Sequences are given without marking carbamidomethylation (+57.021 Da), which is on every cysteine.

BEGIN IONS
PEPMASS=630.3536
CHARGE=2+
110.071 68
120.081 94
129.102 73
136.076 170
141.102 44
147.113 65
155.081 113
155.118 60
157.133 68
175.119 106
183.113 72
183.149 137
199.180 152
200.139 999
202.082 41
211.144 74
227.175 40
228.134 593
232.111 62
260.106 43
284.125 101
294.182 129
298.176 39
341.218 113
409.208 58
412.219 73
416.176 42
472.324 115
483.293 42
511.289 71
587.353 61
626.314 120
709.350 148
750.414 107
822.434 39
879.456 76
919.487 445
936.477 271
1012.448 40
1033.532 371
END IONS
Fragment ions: 200.139: a2 | 228.134: b2 | 919.487: y8 | 199.180: int(II-28) | 709.350: y6 | 183.149: int(IP-28) | 294.182: y2 | 626.314: int(PISNVD) | 341.218: b3 | 120.081: imm. F | 211.144: int(IP) | 129.102: y1-18 | 412.219: int(PISN) | 511.289: int(PISNV) | 147.113: y1 | 409.208: y3 | 416.176: int(SNVD) | 202.082: int(SN) | 227.175: int(II) | 822.434: y7 | 298.176: int(PIS)
Suggested sequence: NIIPISNVDFK, high
Mass error: +0.4 ppm
Share of listed intensity explained: 64%
Cleavages seen: 7 of 10
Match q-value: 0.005
Protein: RING finger protein 17 (LOC118269664, A0A9R0D5I7)
Location: 658-668
Organism: Spodoptera frugiperda
Measured neutral mass: 1258.693 Da

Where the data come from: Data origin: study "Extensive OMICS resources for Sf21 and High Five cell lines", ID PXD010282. The study covers Spodoptera frugiperda and Trichoplusia ni. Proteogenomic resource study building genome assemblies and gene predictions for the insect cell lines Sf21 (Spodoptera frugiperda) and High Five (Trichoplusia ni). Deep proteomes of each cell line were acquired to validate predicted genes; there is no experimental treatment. Sample conditions: strain: Sf21; material: cells; extract: tryptic peptides, high pH reversed-phase prefractionated; method: MaxQuant Andromeda peak list, HCD FTMS. Cleaved with trypsin. Note that fragments of known charge are reported as if singly charged.